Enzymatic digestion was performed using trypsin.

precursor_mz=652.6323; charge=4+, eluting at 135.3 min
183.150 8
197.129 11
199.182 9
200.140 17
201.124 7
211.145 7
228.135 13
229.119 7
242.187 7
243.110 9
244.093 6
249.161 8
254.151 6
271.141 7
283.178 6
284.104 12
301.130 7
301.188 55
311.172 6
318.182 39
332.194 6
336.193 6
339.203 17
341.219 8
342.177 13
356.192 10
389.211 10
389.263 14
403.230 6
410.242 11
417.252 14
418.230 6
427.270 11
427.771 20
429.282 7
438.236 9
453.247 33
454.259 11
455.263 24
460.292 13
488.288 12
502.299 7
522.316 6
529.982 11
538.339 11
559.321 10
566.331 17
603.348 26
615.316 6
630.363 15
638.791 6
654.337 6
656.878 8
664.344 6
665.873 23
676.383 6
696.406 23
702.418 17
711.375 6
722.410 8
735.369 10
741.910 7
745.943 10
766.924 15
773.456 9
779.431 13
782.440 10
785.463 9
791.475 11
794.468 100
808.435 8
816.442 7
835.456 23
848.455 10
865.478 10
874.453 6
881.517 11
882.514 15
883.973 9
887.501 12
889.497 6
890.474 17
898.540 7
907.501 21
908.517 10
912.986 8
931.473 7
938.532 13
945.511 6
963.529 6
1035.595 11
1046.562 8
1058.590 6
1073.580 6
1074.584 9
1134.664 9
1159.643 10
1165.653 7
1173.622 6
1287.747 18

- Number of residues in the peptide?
  Number of residues: 25.

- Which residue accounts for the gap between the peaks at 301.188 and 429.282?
  Observed 128.094, residue mass 128.095, matched to lysine (K).

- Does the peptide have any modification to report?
  None to report.

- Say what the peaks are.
  301.188 = y3 | 429.282 = y4 | 898.540 = y8 | 1035.595 = y9 | 1134.664 = y10 | 696.406 = y13++ | 745.943 = y14++ | 794.468 = y15++ | 529.982 = y15+++ | 271.141 = b3 | 342.177 = b4 | 455.263 = b5 | 907.501 = b9 | 283.178 = y3-H2O | 881.517 = y8-NH3 | 559.321 = y10-NH3++ | 785.463 = y15-H2O++ | 438.236 = b5-NH3 | 889.497 = b9-H2O | 890.474 = b9-NH3 | 427.270 = a5 | 243.110 = internal GNA | 254.151 = internal PVG | 339.203 = internal PLQ | 356.192 = internal LQN | 453.247 = internal PLQN | 566.331 = internal PLQNI

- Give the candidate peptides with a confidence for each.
  VGNALPLQNIPVGTVVHNIELKPGK, probability 0.99

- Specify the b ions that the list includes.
  b3, b4, b5 and b9.

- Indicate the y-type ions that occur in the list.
  y3, y4, y8, y9, y10, y13, y14 and y15.